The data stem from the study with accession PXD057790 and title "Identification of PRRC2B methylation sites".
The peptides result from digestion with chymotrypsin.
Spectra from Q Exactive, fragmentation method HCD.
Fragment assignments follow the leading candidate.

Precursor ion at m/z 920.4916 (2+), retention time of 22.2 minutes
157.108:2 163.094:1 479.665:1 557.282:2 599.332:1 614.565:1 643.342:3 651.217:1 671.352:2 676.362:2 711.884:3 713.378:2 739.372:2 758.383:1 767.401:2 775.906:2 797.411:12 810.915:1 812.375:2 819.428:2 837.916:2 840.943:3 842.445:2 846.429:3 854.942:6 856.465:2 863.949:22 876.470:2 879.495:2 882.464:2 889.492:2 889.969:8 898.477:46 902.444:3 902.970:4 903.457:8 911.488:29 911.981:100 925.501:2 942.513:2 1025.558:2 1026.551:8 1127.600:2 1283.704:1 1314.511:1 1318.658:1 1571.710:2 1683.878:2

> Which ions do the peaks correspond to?
p-NH3^2: 911.981
y10: 898.477
p-H2O^2: 911.488
y9: 797.411
y11: 1026.551
b18^2: 854.942
b18-NH3^2: 846.429
y7: 643.342
b15^2: 711.884
y18^2: 842.445
y18: 1683.878
b17^2: 819.428
b9: 942.513
b16^2: 775.906
b10-H2O: 1025.558
b6: 557.282
b14^2: 676.362
b9-NH3: 925.501
b16-NH3^2: 767.401
b7: 713.378
y12: 1127.600
y13: 1283.704
b17-NH3^2: 810.915
b12^2: 599.332

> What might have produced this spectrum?
RATGGNRTKTPGPGAQSAL
How sure: 99%

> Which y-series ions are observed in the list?
y7, y9, y10, y11, y12, y13 and y18.

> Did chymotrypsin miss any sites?
Zero missed sites.

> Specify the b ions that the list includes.
b6, b7, b9, b12, b14, b15, b16, b17 and b18.

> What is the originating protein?
Small ribosomal subunit protein uS11 (RPS14, P62263), residues 98 to 116.